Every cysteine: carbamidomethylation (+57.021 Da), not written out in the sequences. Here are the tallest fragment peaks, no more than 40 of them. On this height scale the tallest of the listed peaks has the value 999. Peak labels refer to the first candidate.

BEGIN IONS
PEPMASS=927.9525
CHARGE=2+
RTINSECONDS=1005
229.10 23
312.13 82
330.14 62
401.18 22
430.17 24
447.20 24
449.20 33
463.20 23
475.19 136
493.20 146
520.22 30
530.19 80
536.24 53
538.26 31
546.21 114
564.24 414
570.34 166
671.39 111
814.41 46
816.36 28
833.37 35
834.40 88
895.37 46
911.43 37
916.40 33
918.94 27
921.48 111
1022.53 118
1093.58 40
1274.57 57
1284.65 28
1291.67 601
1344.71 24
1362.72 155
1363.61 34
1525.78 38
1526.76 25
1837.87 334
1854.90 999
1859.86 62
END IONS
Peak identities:
- y5, 570.34
- y6, 671.39
- y8, 921.48
- y9, 1022.53
- y10, 1093.58
- y12, 1291.67
- y13, 1362.72
- y14, 1525.78
- b3, 330.14
- b4, 493.20
- b5, 564.24
- b8, 833.37
- y13-H2O, 1344.71
- b3-H2O, 312.13
- b4-H2O, 475.19
- b8-NH3, 816.36
- a5, 536.24
- parent-H2O++, 918.94
- parent, 1854.90
- int. SYTP, 449.20
First choice: NNTYAPTATSYTPNLAR
Confidence in the match: 0.99
Molecular formula: C80H123N23O28 | Backbone bonds with an ion: 8 of 16 | Protein: Gamma-aminobutyric acid receptor subunit alpha-1 (Gabra1, P62812) | Taxon: Mus musculus | Measured neutral mass: 1853.890 Da | Order not fixed by the main ion series: N1-T3, P6-T7, S10-Y11, P13-R17

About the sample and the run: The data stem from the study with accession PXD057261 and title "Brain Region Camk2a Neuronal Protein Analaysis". The sample was obtained from Mus musculus. Protein cleavage by trypsin. Instrument of acquisition: timsTOF Pro.